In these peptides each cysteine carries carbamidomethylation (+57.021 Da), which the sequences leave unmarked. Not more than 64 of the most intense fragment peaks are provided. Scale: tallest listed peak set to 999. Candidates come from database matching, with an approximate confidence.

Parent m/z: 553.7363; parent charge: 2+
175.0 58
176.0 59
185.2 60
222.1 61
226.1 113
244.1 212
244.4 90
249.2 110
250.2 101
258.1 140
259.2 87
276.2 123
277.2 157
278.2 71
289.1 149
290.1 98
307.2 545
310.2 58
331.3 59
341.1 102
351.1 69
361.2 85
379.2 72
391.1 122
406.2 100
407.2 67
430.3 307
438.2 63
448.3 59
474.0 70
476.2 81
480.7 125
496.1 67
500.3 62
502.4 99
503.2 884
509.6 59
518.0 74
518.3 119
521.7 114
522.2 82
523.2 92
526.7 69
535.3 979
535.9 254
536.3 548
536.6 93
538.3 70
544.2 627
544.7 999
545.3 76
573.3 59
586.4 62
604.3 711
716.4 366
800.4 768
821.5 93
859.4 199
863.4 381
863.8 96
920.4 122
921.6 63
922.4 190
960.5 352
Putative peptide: DQM(+15.99)GRPVCQ
Certainty: secure, 99%
Elemental formula: C42H71N15O16S2 | Precursor mass error: -5.8 ppm | Bond coverage: 7 of 8 | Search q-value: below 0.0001 | Organism: Prymnesium parvum | Measured neutral mass: 1105.458 Da
Identified fragments:
ion	m/z
prec-H2O++	544.7
y4	503.2
b7	800.4
b5	604.3
y2	307.2
y7	863.4
y6	716.4
b8	960.5
b2	244.1
y2-H2O	289.1
b8++	480.7
b3	391.1
b2-H2O	226.1
y3	406.2
b5-H2O	586.4
b4	448.3

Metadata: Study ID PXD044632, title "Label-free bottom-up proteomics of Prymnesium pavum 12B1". Biological source: Prymnesium parvum. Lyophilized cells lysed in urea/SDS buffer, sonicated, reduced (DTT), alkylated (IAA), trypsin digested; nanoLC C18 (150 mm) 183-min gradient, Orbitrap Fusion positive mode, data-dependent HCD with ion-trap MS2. Sample conditions: strain: 12B1; material: lyophilized cell pellet; extract: tryptic peptides (urea/SDS lysate). The protease here was trypsin. Instrument: Orbitrap Fusion; fragmentation: CID. MS2 resolution: low (0.5 m/z tolerance).